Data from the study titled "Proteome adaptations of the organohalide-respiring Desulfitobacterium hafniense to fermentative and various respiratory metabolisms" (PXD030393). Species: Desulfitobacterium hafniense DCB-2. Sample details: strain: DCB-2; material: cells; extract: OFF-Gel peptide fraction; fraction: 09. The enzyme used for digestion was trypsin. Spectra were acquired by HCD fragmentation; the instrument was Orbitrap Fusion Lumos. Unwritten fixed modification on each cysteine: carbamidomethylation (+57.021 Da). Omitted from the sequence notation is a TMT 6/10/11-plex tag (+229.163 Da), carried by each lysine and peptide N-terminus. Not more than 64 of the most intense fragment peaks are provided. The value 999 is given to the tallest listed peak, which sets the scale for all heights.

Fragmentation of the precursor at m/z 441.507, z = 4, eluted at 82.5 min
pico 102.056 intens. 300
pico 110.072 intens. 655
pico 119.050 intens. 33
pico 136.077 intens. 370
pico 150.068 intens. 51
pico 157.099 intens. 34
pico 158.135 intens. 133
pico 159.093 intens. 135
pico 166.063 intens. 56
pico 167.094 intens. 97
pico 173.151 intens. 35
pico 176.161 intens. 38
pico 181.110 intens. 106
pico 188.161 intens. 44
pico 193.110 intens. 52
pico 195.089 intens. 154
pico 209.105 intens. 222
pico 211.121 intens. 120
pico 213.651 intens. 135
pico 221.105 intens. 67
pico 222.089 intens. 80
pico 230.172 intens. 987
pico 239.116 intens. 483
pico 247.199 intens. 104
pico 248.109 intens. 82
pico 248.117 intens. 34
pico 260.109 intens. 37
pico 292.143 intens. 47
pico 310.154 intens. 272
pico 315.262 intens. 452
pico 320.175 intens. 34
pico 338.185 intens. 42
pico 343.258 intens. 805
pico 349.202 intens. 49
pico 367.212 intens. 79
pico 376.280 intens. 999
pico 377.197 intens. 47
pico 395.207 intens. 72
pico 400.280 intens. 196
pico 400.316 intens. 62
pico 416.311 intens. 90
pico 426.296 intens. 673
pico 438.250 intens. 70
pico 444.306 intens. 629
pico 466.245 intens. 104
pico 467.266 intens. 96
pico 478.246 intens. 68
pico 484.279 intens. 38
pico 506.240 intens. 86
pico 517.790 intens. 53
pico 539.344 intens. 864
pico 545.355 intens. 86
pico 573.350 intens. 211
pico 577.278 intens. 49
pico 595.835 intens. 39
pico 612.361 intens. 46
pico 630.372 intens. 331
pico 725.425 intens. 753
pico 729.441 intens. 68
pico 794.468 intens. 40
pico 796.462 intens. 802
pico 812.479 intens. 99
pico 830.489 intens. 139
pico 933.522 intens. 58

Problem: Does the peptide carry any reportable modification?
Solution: No, nothing to report.

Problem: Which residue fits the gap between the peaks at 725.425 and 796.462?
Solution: For a gap of 71.037, the match is alanine (A), with residue mass 71.037.

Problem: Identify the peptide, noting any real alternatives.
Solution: ITEGVTHAWYK
Confidence in the match: high, 99%
Other possibilities: n/a

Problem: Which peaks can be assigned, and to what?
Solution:
376.280 y1
230.172 intact tag
539.344 y2
343.258 b1
796.462 y4
725.425 y3
426.296 b2-H2O
110.072 Imm-H
444.306 b2
239.116 int(TH)
315.262 a1
136.077 Imm-Y
630.372 b4
102.056 Imm-E
310.154 int(THA)
209.105 int(HA)
573.350 b3
830.489 b6
159.093 Imm-W
211.121 int(TH-CO)
181.110 int(HA-CO)
812.479 b6-H2O
467.266 y5(2+)
416.311 a2
545.355 a3
395.207 int(GVTH)
729.441 b5
221.105 int(TH-H2O)
933.522 y5
517.790 y6(2+)
292.143 int(THA-H2O)
612.361 b4-H2O
338.185 int(VTH)
595.835 y8(2+)
484.279 b7(2+)
320.175 int(VTH-H2O)
157.099 int(GV)

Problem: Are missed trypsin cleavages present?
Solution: None were missed.

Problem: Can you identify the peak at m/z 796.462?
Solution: m/z 796.462 is assigned as y4, that is, the last 4 residues (AWYK), charge 1+.

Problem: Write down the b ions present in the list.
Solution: b1, b2, b3, b4, b5, b6 and b7.

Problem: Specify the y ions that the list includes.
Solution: y1, y2, y3, y4, y5, y6 and y8.